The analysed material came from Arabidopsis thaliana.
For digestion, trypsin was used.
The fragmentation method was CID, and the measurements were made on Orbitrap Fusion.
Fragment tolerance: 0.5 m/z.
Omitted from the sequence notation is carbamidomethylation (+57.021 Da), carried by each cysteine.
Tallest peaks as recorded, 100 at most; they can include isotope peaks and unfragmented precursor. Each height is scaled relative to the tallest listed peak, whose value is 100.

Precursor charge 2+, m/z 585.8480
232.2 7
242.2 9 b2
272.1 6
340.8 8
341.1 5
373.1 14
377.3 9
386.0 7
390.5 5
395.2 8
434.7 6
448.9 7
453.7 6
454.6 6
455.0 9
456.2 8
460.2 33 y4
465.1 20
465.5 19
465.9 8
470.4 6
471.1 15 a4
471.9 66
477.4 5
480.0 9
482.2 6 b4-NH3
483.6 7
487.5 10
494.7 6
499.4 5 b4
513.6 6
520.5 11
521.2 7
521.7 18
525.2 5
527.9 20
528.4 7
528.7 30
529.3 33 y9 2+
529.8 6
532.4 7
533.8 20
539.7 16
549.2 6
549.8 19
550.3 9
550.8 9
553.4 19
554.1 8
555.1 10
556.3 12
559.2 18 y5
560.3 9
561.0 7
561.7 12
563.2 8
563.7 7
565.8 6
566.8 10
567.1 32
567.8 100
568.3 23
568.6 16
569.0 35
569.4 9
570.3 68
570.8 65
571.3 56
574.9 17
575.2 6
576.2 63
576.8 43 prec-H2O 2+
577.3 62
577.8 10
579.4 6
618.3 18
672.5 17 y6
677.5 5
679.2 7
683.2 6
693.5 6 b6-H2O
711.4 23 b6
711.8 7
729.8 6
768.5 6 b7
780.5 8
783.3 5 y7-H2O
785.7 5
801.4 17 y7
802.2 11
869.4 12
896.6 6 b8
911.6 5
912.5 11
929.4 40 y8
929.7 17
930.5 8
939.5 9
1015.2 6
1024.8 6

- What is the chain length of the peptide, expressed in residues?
  10 residues long.

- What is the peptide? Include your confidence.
  LKQELVGQQK
Certainty: 99%